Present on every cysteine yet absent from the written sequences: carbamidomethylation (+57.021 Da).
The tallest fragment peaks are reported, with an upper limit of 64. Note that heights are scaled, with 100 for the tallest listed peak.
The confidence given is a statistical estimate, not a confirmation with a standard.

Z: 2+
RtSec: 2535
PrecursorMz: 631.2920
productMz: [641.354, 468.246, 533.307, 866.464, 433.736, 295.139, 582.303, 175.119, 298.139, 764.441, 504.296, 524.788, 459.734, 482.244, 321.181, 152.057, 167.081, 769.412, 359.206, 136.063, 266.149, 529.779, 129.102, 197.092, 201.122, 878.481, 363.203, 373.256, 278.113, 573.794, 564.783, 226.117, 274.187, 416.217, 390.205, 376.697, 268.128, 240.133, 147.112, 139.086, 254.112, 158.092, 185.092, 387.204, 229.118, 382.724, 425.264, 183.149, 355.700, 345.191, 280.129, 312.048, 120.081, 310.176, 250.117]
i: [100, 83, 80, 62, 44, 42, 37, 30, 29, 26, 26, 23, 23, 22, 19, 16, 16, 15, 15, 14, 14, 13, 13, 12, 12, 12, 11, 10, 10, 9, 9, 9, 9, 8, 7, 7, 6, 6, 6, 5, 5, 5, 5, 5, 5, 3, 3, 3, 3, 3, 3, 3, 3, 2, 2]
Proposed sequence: DLS(+79.97)PQHMVVR
Reliability: confident, 99%
Mods: phosphorylation on S3
Backbone bonds with an ion: 8 of 9
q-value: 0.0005
Organism: Homo sapiens
Stretches of unproven order: D1-L2
Peak labels:
y(1)-NH3: 158.092
y(1): 175.119
a(2): 201.122
int PQ: 226.117
b(2): 229.118
y(2): 274.187
b(3)-H3PO4: 298.139
y(5)++: 321.181
y(3): 373.256
y(6)-NH3++: 376.697
y(7)++: 433.736
y(8)-H3PO4++: 468.246
y(4): 504.296
y(9)-H3PO4++: 524.788
precursor-H3PO4++: 582.303
y(5): 641.354
y(6): 769.412
y(7): 866.464

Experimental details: organism=Homo sapiens. Experimental condition: material: cancer cell line. Cleavage enzyme: trypsin. Spectra from Q Exactive Plus.